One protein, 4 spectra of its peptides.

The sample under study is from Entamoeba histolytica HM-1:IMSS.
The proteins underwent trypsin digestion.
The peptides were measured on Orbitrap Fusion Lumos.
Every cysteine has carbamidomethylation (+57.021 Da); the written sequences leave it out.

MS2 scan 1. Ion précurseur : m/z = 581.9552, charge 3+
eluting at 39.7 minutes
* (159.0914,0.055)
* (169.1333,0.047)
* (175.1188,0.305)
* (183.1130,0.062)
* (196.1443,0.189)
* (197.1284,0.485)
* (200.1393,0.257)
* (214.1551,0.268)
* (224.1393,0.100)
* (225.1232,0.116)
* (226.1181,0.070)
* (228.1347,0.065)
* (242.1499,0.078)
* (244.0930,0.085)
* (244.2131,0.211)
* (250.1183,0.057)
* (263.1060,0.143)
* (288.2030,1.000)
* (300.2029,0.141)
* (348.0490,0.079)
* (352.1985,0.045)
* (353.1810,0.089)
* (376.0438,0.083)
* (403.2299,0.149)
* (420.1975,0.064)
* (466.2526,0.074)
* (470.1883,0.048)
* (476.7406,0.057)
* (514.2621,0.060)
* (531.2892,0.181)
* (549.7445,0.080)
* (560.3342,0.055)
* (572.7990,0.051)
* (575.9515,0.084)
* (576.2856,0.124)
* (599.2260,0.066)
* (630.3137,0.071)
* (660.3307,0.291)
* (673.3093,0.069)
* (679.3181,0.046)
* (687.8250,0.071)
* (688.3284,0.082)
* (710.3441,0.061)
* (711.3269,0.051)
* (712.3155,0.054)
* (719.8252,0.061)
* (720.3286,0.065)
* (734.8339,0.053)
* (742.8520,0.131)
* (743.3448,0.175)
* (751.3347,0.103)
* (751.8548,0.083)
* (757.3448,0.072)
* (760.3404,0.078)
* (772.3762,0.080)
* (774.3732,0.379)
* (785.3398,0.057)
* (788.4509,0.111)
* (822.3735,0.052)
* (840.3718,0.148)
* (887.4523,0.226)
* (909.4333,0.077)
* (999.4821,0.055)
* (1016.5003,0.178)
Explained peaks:
288.2030: y2
774.3732: y6
175.1188: y1
660.3307: y5
214.1551: a2
200.1393: internal LN-CO
887.4523: y7
531.2892: y4
1016.5003: y8
743.3448: y12-NH3²⁺
403.2299: y3
840.3718: b7-NH3
742.8520: y12-H2O²⁺
576.2856: prec-H2O³⁺+i
225.1232: b2-NH3
224.1393: b2-H2O
353.1810: b3-NH3
244.0930: internal QD
575.9515: prec-H2O³⁺
751.8548: y12²⁺
688.3284: y11²⁺+i
242.1499: b2
757.3448: y6-NH3
687.8250: y11²⁺
630.3137: y10²⁺
228.1347: internal LN
720.3286: b12-H2O²⁺+i
420.1975: b7-H2O²⁺
710.3441: b6-H2O
719.8252: b12-H2O²⁺
514.2621: y4-NH3
476.7406: b8-H2O²⁺
999.4821: y8-NH3
711.3269: b6-NH3
572.7990: y9²⁺
679.3181: y11-NH3²⁺
352.1985: b3-H2O
Match: QLQDDKELNEQDIR
Certainty: 0.99

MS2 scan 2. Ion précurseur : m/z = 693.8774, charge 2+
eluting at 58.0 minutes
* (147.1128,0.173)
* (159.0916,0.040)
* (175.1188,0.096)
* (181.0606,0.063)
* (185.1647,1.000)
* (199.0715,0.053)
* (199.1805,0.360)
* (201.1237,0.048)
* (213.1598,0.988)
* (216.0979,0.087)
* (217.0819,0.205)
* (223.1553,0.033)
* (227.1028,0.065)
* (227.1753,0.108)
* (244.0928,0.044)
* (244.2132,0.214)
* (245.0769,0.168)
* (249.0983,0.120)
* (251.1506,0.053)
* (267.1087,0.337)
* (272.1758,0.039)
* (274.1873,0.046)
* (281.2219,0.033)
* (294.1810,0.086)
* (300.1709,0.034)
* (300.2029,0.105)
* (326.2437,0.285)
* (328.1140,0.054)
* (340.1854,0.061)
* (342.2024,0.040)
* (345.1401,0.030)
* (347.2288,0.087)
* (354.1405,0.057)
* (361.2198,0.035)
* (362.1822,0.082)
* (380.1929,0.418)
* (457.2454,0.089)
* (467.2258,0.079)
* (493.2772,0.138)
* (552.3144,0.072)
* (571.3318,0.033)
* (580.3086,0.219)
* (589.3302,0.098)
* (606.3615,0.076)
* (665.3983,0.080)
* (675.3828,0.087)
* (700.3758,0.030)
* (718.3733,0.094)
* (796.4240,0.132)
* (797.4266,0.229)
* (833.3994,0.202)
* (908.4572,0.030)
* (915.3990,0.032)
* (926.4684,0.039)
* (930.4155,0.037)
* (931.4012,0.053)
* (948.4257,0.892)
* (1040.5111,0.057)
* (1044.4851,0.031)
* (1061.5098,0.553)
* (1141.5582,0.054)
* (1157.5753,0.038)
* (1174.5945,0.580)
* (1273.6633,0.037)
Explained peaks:
185.1647: a2
213.1598: b2
948.4257: y8
1174.5945: y10
1061.5098: y9
199.1805: internal LI-CO
326.2437: b3
217.0819: internal DE-CO
833.3994: y7
147.1128: y1
245.0769: internal DE
227.1753: internal LI
589.3302: y5
718.3733: y6
216.0979: internal QS
347.2288: y3
931.4012: y8-NH3
201.1237: internal SL
244.0928: internal EN
342.2024: internal LID
1157.5753: y10-NH3
1273.6633: y11
930.4155: y8-H2O
1044.4851: y9-NH3
Match: LVLIDDENQSLK
Certainty: 0.99

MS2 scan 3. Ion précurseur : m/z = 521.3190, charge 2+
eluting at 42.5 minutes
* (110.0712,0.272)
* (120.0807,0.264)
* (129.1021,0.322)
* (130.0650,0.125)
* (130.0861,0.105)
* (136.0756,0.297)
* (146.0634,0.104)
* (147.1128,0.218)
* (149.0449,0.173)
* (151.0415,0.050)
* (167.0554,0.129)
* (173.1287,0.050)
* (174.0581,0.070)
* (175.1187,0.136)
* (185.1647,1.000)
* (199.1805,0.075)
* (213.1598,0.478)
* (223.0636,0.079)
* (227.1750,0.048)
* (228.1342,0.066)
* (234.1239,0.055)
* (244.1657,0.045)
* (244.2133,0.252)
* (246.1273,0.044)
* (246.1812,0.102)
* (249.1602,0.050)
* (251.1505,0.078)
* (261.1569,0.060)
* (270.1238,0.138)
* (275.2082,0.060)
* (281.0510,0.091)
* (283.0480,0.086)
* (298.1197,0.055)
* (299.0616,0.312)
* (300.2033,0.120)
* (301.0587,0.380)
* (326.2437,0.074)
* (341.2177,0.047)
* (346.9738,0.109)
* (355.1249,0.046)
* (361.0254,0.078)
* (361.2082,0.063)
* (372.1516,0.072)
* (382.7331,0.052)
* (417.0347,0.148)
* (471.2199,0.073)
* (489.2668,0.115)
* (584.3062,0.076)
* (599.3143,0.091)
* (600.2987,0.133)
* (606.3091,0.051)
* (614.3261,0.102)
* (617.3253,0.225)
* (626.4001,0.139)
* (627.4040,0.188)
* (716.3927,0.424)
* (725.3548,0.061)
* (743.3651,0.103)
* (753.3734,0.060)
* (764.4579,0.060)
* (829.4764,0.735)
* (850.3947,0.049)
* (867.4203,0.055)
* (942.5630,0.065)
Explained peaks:
185.1647: a2
829.4764: y7
213.1598: b2
716.3927: y6
129.1021: y1-H2O
617.3253: y5
147.1128: y1
600.2987: y5-NH3
489.2668: y4
130.0861: y1-NH3
246.1812: y2
599.3143: y5-H2O
199.1805: internal II-CO
326.2437: b3
471.2199: internal VQQD
372.1516: internal QQD
228.1342: internal VQ
942.5630: y8
361.2082: y3
227.1750: internal II
341.2177: internal IVQ
Match: VIIVQQDVK
Certainty: 0.99

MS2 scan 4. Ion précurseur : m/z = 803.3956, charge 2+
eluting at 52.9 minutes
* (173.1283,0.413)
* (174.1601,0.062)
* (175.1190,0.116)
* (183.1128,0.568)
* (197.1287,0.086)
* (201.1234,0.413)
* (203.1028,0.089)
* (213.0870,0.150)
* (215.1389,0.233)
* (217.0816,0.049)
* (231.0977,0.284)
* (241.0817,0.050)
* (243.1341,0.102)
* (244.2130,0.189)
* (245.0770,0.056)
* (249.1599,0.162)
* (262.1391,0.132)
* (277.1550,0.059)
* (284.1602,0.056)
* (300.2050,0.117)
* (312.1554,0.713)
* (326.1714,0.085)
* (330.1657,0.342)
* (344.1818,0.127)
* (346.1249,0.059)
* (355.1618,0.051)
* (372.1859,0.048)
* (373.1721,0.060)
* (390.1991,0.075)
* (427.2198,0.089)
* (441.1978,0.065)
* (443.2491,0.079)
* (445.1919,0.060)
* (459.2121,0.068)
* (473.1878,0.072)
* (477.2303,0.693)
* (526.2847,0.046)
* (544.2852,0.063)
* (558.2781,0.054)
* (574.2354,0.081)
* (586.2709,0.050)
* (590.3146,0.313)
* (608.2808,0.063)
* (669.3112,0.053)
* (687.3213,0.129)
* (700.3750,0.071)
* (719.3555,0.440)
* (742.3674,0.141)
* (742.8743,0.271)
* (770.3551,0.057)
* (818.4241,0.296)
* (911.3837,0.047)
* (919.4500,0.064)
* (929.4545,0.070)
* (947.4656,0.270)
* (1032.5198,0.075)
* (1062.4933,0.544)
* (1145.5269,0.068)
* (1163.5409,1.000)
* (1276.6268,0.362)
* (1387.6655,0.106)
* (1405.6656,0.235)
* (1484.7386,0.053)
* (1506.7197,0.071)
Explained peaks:
1163.5409: y10
312.1554: b3-H2O
477.2303: y4
183.1128: b2-H2O
1062.4933: y9
719.3555: y6
173.1283: a2
201.1234: b2
1276.6268: y11
330.1657: b3
590.3146: y5
818.4241: y7
231.0977: internal TE
947.4656: y8
1405.6656: y12
215.1389: internal LT
213.0870: internal TE-H2O
262.1391: y2
344.1818: internal TEL
1387.6655: y12-H2O
243.1341: internal EL
203.1028: internal TE-CO
197.1287: internal LT-H2O
326.1714: internal TEL-H2O
443.2491: b4
390.1991: y3
473.1878: internal DEVE
1506.7197: y13
929.4545: y8-H2O
1145.5269: y10-H2O
373.1721: y3-NH3
445.1919: internal TDEV
346.1249: internal TDE
770.3551: b7-H2O
245.0770: internal DE
217.0816: internal TD
372.1859: y3-H2O
526.2847: b5-H2O
Match: VTELTDEVEISQDK
Certainty: 0.99

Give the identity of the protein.
Myosin heavy chain (EHI_140720, C4M3P4).

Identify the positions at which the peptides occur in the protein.
QLQDDKELNEQDIR (424-437), VIIVQQDVK (695-703), LVLIDDENQSLK (804-815), VTELTDEVEISQDK (1088-1101).

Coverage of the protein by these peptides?
The sequence coverage is 49 of 1312 residues, equal to 4%.